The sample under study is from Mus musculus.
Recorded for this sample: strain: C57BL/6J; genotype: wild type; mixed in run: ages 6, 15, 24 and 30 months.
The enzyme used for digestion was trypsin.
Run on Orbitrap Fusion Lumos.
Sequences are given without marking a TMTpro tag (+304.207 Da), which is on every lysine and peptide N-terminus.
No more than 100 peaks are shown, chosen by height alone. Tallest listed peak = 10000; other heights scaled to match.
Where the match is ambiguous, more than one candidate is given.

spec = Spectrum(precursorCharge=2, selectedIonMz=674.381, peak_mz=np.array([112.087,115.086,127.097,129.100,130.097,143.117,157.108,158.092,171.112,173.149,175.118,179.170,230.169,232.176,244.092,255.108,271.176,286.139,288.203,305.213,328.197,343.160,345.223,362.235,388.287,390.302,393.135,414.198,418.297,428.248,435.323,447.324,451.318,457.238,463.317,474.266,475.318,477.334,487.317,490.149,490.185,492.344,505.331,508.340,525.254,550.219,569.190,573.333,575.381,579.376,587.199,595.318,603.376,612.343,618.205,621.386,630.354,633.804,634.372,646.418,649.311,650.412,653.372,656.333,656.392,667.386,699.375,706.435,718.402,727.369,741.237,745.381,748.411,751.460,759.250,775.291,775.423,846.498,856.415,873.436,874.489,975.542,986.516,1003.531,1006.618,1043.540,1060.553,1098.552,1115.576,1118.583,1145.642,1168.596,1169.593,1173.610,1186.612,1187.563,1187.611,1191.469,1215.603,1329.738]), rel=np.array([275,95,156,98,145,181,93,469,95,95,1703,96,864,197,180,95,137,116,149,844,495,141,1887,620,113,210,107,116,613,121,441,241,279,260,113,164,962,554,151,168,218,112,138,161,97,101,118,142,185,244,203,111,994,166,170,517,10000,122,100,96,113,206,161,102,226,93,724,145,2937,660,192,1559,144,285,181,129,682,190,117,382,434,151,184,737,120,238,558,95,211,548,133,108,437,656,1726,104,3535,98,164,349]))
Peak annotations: 175.118 y1 +R, 288.203 y2 +L, 345.223 y3 +G, 474.266 y4 +E, 573.333 y5 +V, 630.354 y6 +G, 745.381 y7 +N(+0.98), 873.436 y8 +Q, 986.516 y9 +L, 362.235 b1 +G, 475.318 b2 +L, 603.376 b3 +Q, 718.402 b4 +N(+0.98), 775.423 b5 +G, 874.489 b6 +V, 1003.531 b7 +E, 1060.553 b8 +G, 157.108 y1-H2O, 158.092 y1-NH3, 271.176 y2-NH3, 328.197 y3-NH3, 457.238 y4-NH3, 612.343 y6-H2O, 727.369 y7-H2O, 856.415 y8-NH3, 447.324 a2, 575.381 a3, 846.498 a6, 975.542 a7, 143.117 int GL-CO, 171.112 int GL, 244.092 int QN(+0.98), 286.139 int GVE, 343.160 int GVEG, 414.198 int LQN(+0.98)G, 112.087 imm R-NH3, 305.213 whole tag
Proposed peptide: GLQN(+0.98)GVEGLR - 99%
Formula: C51[13C]7H99N15[15N]2O19
Calculated mass: 1346.7479 Da
Bond coverage: 9 of 9
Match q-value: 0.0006
From protein: L-2-hydroxyglutarate dehydrogenase, mitochondrial (L2hgdh, Q91YP0)
Residues: 157-166